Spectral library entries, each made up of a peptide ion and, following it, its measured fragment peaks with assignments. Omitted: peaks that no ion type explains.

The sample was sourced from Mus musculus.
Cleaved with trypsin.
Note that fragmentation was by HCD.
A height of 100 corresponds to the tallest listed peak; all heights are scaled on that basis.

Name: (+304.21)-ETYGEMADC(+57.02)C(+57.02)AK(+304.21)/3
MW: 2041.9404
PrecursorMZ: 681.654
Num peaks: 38
136.076 6 imm. Y
159.076 2 int. GE-CO
175.090 2 int. MA-CO
187.071 13 int. GE
203.085 4 int. MA
248.070 2 int. DC(+57.02)-CO
276.065 5 int. DC(+57.02)
305.214 6 cleaved tag
318.112 9 int. GEM
321.069 3 int. C(+57.02)C(+57.02)
341.698 4 y3++
347.102 3 int. ADC(+57.02)
350.135 1 int. YGE
406.262 2 a1
421.713 3 y4++
434.257 13 b1
451.320 57 y1
507.310 2 a2
517.294 4 b2-H2O
522.357 60 y2
535.305 16 b2
665.362 1 y3-NH3
670.373 4 a3
698.368 22 b3
755.390 24 b4
842.419 11 y4
856.437 10 a5
866.424 2 b5-H2O
884.432 100 b5
939.434 2 y5-H2O
957.445 12 y5
987.477 4 a6
997.464 1 b6-H2O
1015.472 20 b6
1028.482 5 y6
1086.510 8 b7
1201.536 15 b8
1270.558 2 y8-H2O
Match confidence: 0.99

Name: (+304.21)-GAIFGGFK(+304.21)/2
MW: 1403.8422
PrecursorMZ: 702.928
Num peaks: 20
120.081 7 imm. F
305.215 37 cleaved tag
362.236 32 b1
405.280 25 a2
433.273 100 b2
451.320 92 y1
518.363 23 a3
546.358 86 b3
598.389 22 y2
655.411 34 y3
665.432 11 a4
693.427 52 b4
712.432 77 y4
750.448 26 b5
807.469 30 b6
859.501 83 y5
926.543 19 a7
954.538 28 b7
972.582 20 y6
1043.622 13 y7
Match confidence: 0.99

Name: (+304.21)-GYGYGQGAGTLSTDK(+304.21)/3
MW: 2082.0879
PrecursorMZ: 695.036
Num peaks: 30
136.076 28 imm. Y
159.076 6 int. GT
186.087 23 int. GQ
243.109 10 int. GQG
287.135 5 int. GAGT
305.215 12 cleaved tag
362.236 8 b1
434.258 6 y5++
451.320 54 y1
497.304 5 a2
525.300 16 b2
566.347 46 y2
582.321 58 b3
667.395 45 y3
717.391 16 a4
736.417 7 y4-H2O
745.385 73 b4
754.427 100 y4
802.406 42 b5
867.512 20 y5
902.469 8 a6
930.465 42 b6
968.559 5 y6
987.486 23 b7
1025.582 11 y7
1030.527 8 a8
1058.523 19 b8
1115.545 11 b9
1198.581 15 b10-H2O
1216.593 8 b10
Match confidence: 0.99

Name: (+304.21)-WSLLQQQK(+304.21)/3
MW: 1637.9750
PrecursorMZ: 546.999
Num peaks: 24
242.150 8 int. LQ
257.124 6 int. QQ
281.680 6 y2-NH3++
305.214 20 cleaved tag
451.320 65 y1
463.299 6 a1
491.294 19 b1
550.331 3 a2
560.315 24 b2-H2O
561.369 4 y2-H2O
562.352 20 y2-NH3
578.326 66 b2
579.379 32 y2
663.415 17 a3
673.399 20 b3-H2O
689.427 4 y3-H2O
690.411 16 y3-NH3
691.411 100 b3
707.438 14 y3
776.500 6 a4
804.494 27 b4
818.470 9 y4-NH3
904.554 2 a5
932.552 8 b5
Match confidence: 0.99

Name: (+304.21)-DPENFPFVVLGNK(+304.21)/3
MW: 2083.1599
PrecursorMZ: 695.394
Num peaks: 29
120.081 32 imm. F
199.144 2 int. VV
217.134 25 int. FP-CO
245.128 30 int. FP
305.215 8 cleaved tag
341.145 3 int. PEN
344.197 17 int. PFV
368.238 3 y4++
392.197 4 int. FPF
420.242 27 b1
451.320 16 y1
548.339 2 y2-NH3
565.363 21 y2
605.359 7 y3-NH3
622.385 67 y3
646.338 11 b3
732.384 3 a4
735.469 26 y4
742.376 3 b4-H2O
760.381 64 b4
834.538 18 y5
879.454 12 a5
889.437 6 b5-H2O
890.424 3 b5-NH3
907.449 100 b5
933.602 3 y6
1134.542 3 b7-NH3
1151.571 12 b7
1250.637 4 b8
Match confidence: 0.99

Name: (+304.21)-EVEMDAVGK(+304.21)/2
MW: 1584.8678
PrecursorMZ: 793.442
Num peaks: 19
305.214 44 cleaved tag
406.263 16 a1
434.257 76 b1
451.320 94 y1
505.331 13 a2
508.341 97 y2
533.326 34 b2
607.409 36 y3
662.368 63 b3
678.447 74 y4
784.435 31 precursor-H2O++
908.435 100 b5
924.514 36 y6
979.473 83 b6
1050.549 15 a7
1053.552 17 y7
1078.542 70 b7
1135.562 21 b8
1152.623 34 y8
Match confidence: 0.99